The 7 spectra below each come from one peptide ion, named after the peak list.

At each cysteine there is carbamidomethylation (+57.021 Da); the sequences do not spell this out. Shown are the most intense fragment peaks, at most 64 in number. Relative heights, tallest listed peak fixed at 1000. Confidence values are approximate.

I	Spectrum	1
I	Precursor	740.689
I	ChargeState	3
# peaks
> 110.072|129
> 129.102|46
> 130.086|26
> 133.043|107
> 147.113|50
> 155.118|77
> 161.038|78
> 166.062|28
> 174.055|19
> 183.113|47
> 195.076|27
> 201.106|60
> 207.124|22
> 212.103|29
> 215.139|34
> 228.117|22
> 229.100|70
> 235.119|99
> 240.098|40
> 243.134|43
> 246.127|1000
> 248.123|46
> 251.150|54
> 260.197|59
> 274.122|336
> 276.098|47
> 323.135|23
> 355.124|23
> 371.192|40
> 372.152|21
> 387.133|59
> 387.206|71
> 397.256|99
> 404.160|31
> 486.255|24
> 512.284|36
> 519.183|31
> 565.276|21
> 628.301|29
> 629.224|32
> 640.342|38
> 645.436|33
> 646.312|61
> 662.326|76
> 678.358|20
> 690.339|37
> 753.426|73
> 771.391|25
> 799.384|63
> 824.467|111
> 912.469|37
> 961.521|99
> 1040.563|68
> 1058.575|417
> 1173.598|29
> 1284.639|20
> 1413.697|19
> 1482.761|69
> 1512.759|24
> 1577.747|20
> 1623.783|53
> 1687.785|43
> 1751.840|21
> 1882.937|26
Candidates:
#1 CILEQM(+15.99)QQDPHALQDHLK [0.99]
PTMs: oxidation on M6; Molecular formula: C93H150N28O31S2; Monoisotopic mass: 2219.0463 Da; Cleavages seen: 12 of 17
Annotated peaks:
* 147.113 = y1 +K
* 260.197 = y2 +L
* 397.256 = y3 +H
* 512.284 = y4 +D
* 640.342 = y5 +Q
* 753.426 = y6 +L
* 824.467 = y7 +A
* 961.521 = y8 +H
* 1058.575 = y9 +P
* 1173.598 = y10 +D
* 274.122 = b2 +CI
* 387.206 = b3 +L
* 129.102 = y1-18
* 130.086 = y1-17
* 1040.563 = y9-18
* 1284.639 = y11-17
* 1512.759 = y13-64
* 1687.785 = y14-17
* 1882.937 = y16-64
* 133.043 = a1
* 246.127 = a2
* 207.124 = int PH-28
* 215.139 = int LE-28
* 235.119 = int PH
* 243.134 = int LE
* 251.150 = int HL
* 371.192 = int LEQ
* 372.152 = int QQD
* 404.160 = int QM(+15.99)Q
* 519.183 = int M(+15.99)QQD
* 662.326 = int PHALQD
* 110.072 = imm(H)

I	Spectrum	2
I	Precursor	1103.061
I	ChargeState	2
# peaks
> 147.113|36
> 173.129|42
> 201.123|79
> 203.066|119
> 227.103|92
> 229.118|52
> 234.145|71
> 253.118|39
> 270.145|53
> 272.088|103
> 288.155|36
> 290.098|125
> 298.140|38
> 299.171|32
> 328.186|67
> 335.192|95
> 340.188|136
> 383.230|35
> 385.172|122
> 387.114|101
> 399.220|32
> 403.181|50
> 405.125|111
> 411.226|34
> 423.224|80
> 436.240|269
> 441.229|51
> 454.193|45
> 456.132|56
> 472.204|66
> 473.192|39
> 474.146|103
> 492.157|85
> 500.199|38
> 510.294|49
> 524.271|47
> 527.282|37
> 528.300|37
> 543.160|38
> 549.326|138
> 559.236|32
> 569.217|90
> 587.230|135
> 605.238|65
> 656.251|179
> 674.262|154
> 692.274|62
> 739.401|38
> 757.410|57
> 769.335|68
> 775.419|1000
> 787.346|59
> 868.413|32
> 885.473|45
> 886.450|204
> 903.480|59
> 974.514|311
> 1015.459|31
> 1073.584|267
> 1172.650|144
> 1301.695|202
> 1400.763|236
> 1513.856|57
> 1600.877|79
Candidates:
#1 SDSDSLSIVEVVAQPEITTSK [0.99]
PTMs: none; Molecular formula: C93H157N23O38; Monoisotopic mass: 2204.1060 Da; Cleavages seen: 18 of 20
Annotated peaks:
* 147.113 = y1 +K
* 234.145 = y2 +S
* 335.192 = y3 +T
* 436.240 = y4 +T
* 549.326 = y5 +I
* 775.419 = y7 +PE
* 903.480 = y8 +Q
* 974.514 = y9 +A
* 1073.584 = y10 +V
* 1172.650 = y11 +V
* 1301.695 = y12 +E
* 1400.763 = y13 +V
* 1513.856 = y14 +I
* 1600.877 = y15 +S
* 203.066 = b2 +SD
* 290.098 = b3 +S
* 405.125 = b4 +D
* 492.157 = b5 +S
* 605.238 = b6 +L
* 692.274 = b7 +S
* 757.410 = y7-18
* 885.473 = y8-18
* 886.450 = y8-17
* 272.088 = b3-18
* 387.114 = b4-18
* 474.146 = b5-18
* 587.230 = b6-18
* 674.262 = b7-18
* 787.346 = b8-18
* 1015.459 = b10-18
* 173.129 = int SL-28
* 201.123 = int SL
* 227.103 = int PE
* 229.118 = int VE
* 270.145 = int SLS-18
* 288.155 = int SLS
* 299.171 = int VAQ
* 328.186 = int VEV
* 340.188 = int PEI
* 403.181 = int SDSL

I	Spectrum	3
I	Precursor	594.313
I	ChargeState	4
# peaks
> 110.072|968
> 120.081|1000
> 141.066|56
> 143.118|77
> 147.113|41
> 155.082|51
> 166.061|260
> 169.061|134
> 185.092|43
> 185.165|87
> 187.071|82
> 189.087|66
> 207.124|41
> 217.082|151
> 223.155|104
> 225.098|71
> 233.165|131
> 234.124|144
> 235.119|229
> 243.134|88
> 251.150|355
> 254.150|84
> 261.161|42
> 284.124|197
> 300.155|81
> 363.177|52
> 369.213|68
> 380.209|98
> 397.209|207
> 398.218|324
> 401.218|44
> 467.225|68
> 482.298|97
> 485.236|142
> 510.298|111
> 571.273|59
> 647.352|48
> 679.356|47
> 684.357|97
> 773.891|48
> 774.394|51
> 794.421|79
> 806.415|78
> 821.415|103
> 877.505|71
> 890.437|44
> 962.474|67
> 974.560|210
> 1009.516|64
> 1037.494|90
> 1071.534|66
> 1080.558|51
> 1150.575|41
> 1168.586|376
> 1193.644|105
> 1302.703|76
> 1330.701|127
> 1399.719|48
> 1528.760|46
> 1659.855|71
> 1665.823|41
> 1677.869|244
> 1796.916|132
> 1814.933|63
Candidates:
#1 EGLFIHPGELLPHQHAIHSEL [0.90]
PTMs: none; Molecular formula: C109H164N30O30; Monoisotopic mass: 2373.2230 Da; Cleavages seen: 9 of 20
Annotated peaks:
* 485.236 = y4
* 806.415 = y7 +HAI
* 1071.534 = y9 +HQ
* 1168.586 = y10 +P
* 1677.869 = y15
* 1814.933 = y16 +H
* 187.071 = b2 +EG
* 300.155 = b3 +L
* 794.421 = b7
* 243.134 = y2-18
* 467.225 = y4-18
* 1150.575 = y10-18
* 1659.855 = y15-18
* 1796.916 = y16-18
* 169.061 = b2-18
* 679.356 = b6-18
* 962.474 = b9-18
* 155.082 = int PG
* 189.087 = int SE-28
* 207.124 = int HP-28
* 217.082 = int SE
* 223.155 = int IH-28
* 225.098 = int HS
* 233.165 = int LF-28
* 235.119 = int HP
* 251.150 = int IH
* 261.161 = int LF
* 284.124 = int PGE
* 363.177 = int PHQ
* 397.209 = int PGEL
* 398.218 = int FIH
* 571.273 = int PHQHA
* 684.357 = int PHQHAI
* 110.072 = imm(H)
* 120.081 = imm(F)

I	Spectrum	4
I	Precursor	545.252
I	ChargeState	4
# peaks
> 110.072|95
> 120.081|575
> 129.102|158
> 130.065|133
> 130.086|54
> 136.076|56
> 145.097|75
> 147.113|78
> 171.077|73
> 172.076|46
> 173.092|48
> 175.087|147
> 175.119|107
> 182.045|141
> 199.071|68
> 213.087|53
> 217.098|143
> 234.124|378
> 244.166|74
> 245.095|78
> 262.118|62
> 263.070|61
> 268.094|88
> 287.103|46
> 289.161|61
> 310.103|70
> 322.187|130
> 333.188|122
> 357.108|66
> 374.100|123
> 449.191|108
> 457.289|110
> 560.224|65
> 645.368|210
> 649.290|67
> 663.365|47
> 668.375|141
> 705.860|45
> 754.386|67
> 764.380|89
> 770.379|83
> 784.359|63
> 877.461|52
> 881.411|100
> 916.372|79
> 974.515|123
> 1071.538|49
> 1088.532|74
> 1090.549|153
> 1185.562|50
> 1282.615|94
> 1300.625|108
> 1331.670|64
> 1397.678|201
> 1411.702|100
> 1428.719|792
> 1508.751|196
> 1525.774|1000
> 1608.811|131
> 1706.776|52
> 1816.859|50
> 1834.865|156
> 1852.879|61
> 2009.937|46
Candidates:
#1 NFEDM(+15.99)PPSRPGSSDTSGRPK [0.90]
PTMs: oxidation on M5; Molecular formula: C89H140N28O34S; Monoisotopic mass: 2176.9807 Da; Cleavages seen: 9 of 19
Annotated peaks:
* 147.113 = y1 +K
* 244.166 = y2 +P
* 457.289 = y4 +GR
* 645.368 = y6 +TS
* 1088.532 = y11
* 1331.670 = y13 +SR
* 1428.719 = y14 +P
* 1525.774 = y15 +P
* 262.118 = b2 +NF
* 129.102 = y1-18
* 130.086 = y1-17
* 1411.702 = y14-17
* 705.860 = y14-18(2+)
* 1508.751 = y15-17
* 754.386 = y15-18(2+)
* 1608.811 = y16-64
* 1852.879 = y18-64
* 245.095 = b2-17
* 234.124 = a2
* 263.070 = int DM(+15.99)
* 120.081 = imm(F)

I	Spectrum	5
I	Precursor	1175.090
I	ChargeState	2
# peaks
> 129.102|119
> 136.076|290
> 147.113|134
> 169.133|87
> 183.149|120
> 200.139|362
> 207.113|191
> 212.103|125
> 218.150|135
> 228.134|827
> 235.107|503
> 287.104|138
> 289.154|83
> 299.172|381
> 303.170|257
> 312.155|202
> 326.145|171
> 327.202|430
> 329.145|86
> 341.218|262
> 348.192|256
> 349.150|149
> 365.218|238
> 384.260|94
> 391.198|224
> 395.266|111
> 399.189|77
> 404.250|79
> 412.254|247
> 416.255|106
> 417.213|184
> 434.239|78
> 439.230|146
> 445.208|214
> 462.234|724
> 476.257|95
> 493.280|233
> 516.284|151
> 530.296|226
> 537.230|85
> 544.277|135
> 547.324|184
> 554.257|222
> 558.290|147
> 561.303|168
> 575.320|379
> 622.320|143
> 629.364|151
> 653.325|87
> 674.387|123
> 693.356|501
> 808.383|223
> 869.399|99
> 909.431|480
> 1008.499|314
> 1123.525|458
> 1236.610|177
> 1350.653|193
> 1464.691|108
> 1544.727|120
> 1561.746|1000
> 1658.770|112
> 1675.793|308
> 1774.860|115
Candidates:
#1 YAINLVNPNNIDVTDAEQFAK [0.99]
PTMs: none; Molecular formula: C104H161N27O35; Monoisotopic mass: 2348.1648 Da; Cleavages seen: 19 of 20
Annotated peaks:
* 147.113 = y1 +K
* 218.150 = y2 +A
* 365.218 = y3 +F
* 493.280 = y4 +Q
* 622.320 = y5 +E
* 693.356 = y6 +A
* 808.383 = y7 +D
* 909.431 = y8 +T
* 1008.499 = y9 +V
* 1123.525 = y10 +D
* 1236.610 = y11 +I
* 1350.653 = y12 +N
* 1464.691 = y13 +N
* 1561.746 = y14 +P
* 1675.793 = y15 +N
* 1774.860 = y16 +V
* 235.107 = b2 +YA
* 348.192 = b3 +I
* 462.234 = b4 +N
* 575.320 = b5 +L
* 674.387 = b6 +V
* 129.102 = y1-18
* 200.139 = y2-18
* 1544.727 = y14-17
* 1658.770 = y15-17
* 445.208 = b4-17
* 558.290 = b5-17
* 207.113 = a2
* 434.239 = a4
* 547.324 = a5
* 212.103 = int NP
* 228.134 = int IN
* 299.172 = int AIN
* 326.145 = int NPN
* 327.202 = int NLV
* 329.145 = int AEQ
* 341.218 = int INL
* 412.254 = int AINL
* 439.230 = int PNNI
* 554.257 = int PNNID
* 653.325 = int PNNIDV
* 136.076 = imm(Y)

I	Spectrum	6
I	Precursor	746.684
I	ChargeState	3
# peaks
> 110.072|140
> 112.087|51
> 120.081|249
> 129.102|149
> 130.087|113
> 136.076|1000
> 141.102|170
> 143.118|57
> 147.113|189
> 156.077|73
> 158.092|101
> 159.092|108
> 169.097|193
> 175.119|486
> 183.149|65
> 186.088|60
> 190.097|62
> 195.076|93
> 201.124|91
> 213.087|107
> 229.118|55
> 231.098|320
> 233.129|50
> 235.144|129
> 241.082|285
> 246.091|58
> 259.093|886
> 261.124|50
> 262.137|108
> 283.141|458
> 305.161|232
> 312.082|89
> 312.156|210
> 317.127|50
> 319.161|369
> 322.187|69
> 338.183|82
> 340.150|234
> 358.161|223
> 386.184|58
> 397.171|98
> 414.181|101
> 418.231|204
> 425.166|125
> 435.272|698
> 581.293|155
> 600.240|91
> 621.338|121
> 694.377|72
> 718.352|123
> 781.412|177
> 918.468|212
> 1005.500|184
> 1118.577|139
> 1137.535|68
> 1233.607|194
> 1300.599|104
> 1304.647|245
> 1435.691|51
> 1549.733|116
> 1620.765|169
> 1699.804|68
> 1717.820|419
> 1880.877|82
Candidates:
#1 EEVYPANMADLSHSLYVGDK [0.99]
PTMs: none; Molecular formula: C98H148N24O34S; Monoisotopic mass: 2237.0310 Da; Cleavages seen: 18 of 19
Annotated peaks:
* 147.113 = y1 +K
* 262.137 = y2 +D
* 319.161 = y3 +G
* 418.231 = y4 +V
* 581.293 = y5 +Y
* 694.377 = y6 +L
* 781.412 = y7 +S
* 918.468 = y8 +H
* 1005.500 = y9 +S
* 1118.577 = y10 +L
* 1233.607 = y11 +D
* 1304.647 = y12 +A
* 1435.691 = y13 +M
* 718.352 = y13(2+)
* 1549.733 = y14 +N
* 1620.765 = y15 +A
* 1717.820 = y16 +P
* 1880.877 = y17 +Y
* 259.093 = b2 +EE
* 358.161 = b3 +V
* 129.102 = y1-18
* 130.087 = y1-17
* 1699.804 = y16-18
* 241.082 = b2-18
* 340.150 = b3-18
* 231.098 = a2
* 141.102 = int PA-28
* 158.092 = int AN-28
* 169.097 = int PA
* 186.088 = int AN
* 201.124 = int LS
* 229.118 = int EV
* 233.129 = int YP-28
* 246.091 = int NM
* 261.124 = int YP
* 283.141 = int PAN
* 317.127 = int ANM
* 338.183 = int LSH
* 414.181 = int PANM
* 600.240 = int PANMAD
* 110.072 = imm(H)
* 136.076 = imm(Y)

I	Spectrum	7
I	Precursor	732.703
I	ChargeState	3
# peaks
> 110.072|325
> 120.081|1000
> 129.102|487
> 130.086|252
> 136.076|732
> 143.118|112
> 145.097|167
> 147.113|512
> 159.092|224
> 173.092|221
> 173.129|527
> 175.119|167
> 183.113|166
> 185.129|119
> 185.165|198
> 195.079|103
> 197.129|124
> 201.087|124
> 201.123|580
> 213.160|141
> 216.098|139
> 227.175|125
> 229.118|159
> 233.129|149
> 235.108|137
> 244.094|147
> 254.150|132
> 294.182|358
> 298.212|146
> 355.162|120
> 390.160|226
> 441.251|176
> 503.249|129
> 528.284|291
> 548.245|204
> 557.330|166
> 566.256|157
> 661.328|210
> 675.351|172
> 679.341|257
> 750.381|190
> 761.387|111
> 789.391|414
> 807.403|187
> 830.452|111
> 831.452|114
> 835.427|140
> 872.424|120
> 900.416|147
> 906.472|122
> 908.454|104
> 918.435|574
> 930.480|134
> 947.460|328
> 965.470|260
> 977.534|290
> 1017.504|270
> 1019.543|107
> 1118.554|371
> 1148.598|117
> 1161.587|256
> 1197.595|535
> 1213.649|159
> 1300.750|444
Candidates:
#1 EVAEHLAGTGLTVENFSFFK [0.99]
PTMs: none; Molecular formula: C101H150N24O31; Monoisotopic mass: 2195.0899 Da; Cleavages seen: 16 of 19
Annotated peaks:
* 147.113 = y1 +K
* 294.182 = y2 +F
* 441.251 = y3 +F
* 528.284 = y4 +S
* 675.351 = y5 +F
* 789.391 = y6 +N
* 918.435 = y7 +E
* 1017.504 = y8 +V
* 1118.554 = y9 +T
* 229.118 = b2 +EV
* 566.256 = b5 +AEH
* 679.341 = b6 +L
* 750.381 = b7 +A
* 807.403 = b8 +G
* 908.454 = b9 +T
* 965.470 = b10 +G
* 761.387 = b15(2+)
* 129.102 = y1-18
* 130.086 = y1-17
* 900.416 = y7-18
* 548.245 = b5-18
* 661.328 = b6-18
* 947.460 = b10-18
* 1161.587 = b12-18
* 201.123 = a2
* 173.092 = int AE-28
* 185.129 = int LA
* 201.087 = int AE
* 216.098 = int GTG
* 235.108 = int FS
* 244.094 = int EN
* 110.072 = imm(H)
* 120.081 = imm(F)

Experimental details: The study's record names Spodoptera frugiperda and Trichoplusia ni. Protein cleavage by trypsin. Fragments with a clear isotope pattern were recalculated as singly charged ions.